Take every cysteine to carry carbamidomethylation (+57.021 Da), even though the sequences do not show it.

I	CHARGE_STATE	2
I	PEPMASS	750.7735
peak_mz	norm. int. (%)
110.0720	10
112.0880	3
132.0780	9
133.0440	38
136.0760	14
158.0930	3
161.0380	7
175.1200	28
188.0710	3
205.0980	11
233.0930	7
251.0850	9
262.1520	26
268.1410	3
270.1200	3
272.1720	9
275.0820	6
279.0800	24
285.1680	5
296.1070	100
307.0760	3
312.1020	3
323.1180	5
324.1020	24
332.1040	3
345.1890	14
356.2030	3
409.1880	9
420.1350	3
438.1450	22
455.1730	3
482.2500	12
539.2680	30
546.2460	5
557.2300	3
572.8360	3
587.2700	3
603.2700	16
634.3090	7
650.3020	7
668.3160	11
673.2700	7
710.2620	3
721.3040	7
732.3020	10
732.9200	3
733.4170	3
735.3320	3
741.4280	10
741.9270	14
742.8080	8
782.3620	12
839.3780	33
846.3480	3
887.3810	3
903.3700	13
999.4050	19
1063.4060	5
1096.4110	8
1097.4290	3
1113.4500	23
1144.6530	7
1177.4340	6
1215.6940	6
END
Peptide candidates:
1. CYNCGNEGHM[+15.9949]SR	99%
Mods: oxidation on M10
Molecular formula: C56H85N21O22S3
Monoisotopic mass: 1499.5340 Da
Precursor error: -1.0 ppm
Share of listed intensity explained: 68%
Backbone bonds with an ion: 10 of 11
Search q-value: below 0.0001
Protein: Zinc knuckle domain-containing protein (NCU08923, Q7S753)
Protein positions: 34-45
Taxon: Neurospora crassa
Order taken from the database: C1-Y2
Annotated peaks:
- a2, 296.1070
- a1, 133.0440
- y8-64, 839.3780
- y5-64, 539.2680
- y1, 175.1200
- y2, 262.1520
- b2, 324.1020
- y10-64, 1113.4500
- b3, 438.1450
- y9-64, 999.4050
- y5, 603.2700
- imm(Y), 136.0760
- y3-64, 345.1890
- y8, 903.3700
- y4-64, 482.2500
- y6-64, 668.3160
- imm(H), 110.0720
- y6, 732.3020
- y3, 409.1880
- y10, 1177.4340
- int(NC), 275.0820
- y9, 1063.4060
- y4, 546.2460
- imm(R-17), 112.0880
- int(NCG), 332.1040
- b3-18, 420.1350
- y1-17, 158.0930
- y7, 846.3480

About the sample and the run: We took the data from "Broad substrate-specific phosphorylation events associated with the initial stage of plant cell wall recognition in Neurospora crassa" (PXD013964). Sample source (organism): Neurospora crassa. The protease used was trypsin. Instrument used: Q Exactive.